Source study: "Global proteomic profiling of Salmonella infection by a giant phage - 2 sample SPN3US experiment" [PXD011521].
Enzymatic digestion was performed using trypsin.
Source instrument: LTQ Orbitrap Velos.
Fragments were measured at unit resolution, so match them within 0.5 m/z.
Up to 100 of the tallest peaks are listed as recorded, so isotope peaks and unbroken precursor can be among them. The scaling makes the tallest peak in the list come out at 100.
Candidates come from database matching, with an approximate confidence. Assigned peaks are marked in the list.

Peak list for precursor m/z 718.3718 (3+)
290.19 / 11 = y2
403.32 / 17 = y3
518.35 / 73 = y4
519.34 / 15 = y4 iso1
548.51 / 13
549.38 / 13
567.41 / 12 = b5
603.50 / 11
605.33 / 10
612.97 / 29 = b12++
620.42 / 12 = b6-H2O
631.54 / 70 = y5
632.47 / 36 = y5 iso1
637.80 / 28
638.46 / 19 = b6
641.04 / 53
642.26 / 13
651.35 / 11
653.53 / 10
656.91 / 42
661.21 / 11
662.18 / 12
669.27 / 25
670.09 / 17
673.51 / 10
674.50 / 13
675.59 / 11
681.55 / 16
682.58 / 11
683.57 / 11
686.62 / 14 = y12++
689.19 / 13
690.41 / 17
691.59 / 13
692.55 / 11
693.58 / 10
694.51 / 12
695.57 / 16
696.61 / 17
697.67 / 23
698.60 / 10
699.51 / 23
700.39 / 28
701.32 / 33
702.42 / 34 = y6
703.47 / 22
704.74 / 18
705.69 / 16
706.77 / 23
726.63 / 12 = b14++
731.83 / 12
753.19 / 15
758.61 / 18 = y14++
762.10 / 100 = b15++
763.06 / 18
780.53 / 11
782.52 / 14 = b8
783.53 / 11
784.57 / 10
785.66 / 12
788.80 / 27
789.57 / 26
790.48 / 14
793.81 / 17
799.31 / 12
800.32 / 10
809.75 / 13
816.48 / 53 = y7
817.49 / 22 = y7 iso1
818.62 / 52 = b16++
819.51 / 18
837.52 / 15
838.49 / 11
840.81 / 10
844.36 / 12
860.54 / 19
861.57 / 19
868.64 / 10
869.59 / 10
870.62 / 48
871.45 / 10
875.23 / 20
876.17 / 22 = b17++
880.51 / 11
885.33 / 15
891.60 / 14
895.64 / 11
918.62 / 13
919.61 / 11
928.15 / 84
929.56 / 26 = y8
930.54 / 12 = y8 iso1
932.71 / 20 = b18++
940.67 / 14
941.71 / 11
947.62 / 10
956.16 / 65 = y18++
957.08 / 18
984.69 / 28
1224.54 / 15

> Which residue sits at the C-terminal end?
R, arginine.

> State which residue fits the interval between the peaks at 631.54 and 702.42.
The two peaks differ by 70.88; this matches alanine (A), residue mass 71.04.

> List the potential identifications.
EIPQVAGSLEEALNALDLDR
Match confidence: 0.99

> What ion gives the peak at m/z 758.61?
For m/z 758.61, the assignment is y14++: the last 14 residues (GSLEEALNALDLDR), charge 2+.

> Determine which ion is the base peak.
Identity of m/z 762.10: b15++ - the first 15 residues (EIPQVAGSLEEALNA), charge 2+.

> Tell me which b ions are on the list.
b5, b6, b8, b12, b14, b15, b16, b17 and b18.